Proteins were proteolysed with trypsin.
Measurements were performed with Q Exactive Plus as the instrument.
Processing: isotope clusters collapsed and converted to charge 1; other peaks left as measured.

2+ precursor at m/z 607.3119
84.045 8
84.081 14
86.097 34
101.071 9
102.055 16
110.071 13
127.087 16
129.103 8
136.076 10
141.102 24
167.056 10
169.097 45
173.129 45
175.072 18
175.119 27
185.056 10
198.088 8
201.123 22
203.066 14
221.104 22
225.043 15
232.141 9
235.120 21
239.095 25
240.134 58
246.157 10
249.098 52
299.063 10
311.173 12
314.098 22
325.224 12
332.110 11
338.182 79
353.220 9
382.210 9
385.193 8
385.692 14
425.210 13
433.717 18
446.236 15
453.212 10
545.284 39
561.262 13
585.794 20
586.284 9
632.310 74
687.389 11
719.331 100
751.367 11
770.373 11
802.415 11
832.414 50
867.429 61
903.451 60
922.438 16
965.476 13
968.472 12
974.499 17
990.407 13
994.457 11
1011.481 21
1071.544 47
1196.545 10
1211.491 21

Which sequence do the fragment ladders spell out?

Precursor: m/z 607.3119; charge: 2+; neutral mass: 1212.609 Da.

Stepping through the y ions from the C-terminus, beginning from water plus a proton (19.018):
y1 175.119: +156.101 = R
y2 246.157: +71.038 = A
y4 446.236: +200.079 = a gap that could be A + E
y5 561.262: +115.026 = D
y6 632.310: +71.048 = A
y7 719.331: +87.021 = S
y8 832.414: +113.083 = L/I
y9 903.451: +71.037 = A
y10 974.499: +71.048 = A
y11 1071.544: +97.045 = P
Taking the last y ion from MH+ leaves 142.07 = maybe A + A

b-ion ladder, read starting at the N-terminus, from a single proton (1.007):
b(n) 240.134: +239.127 = an open gap
b(n) 311.173: +71.039 = A
b(n) 382.210: +71.037 = A
b(n) 968.472: +586.262 = an open gap
From: last b ion; to: whole peptide (MH+ - H2O); difference: 227.13 = a gap that could be A + R, or L/I + N, or Q + V

Together the steps give {142.07}PAALSAD{200.079}AR, with each open stretch written as its mass. L = Leu or Ile.

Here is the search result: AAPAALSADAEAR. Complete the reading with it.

142.07 = AA (calculated 142.074)
200.079 = AE (calculated 200.080)
Whole peptide: calculated 1212.610 Da, measured 1212.609.

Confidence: near certain
Fragment assignments: 84.045 [E-H2O immonium] | 86.097 [L/I immonium] | 102.055 [E immonium] | 175.119 [y1] | 240.134 [b3] | 246.157 [y2] | 311.173 [b4] | 353.220 [internal PAAL] | 382.210 [b5] | 446.236 [y4] | 561.262 [y5] | 632.310 [y6] | 719.331 [y7] | 832.414 [y8] | 903.451 [y9] | 968.472 [b11] | 974.499 [y10] | 1071.544 [y11]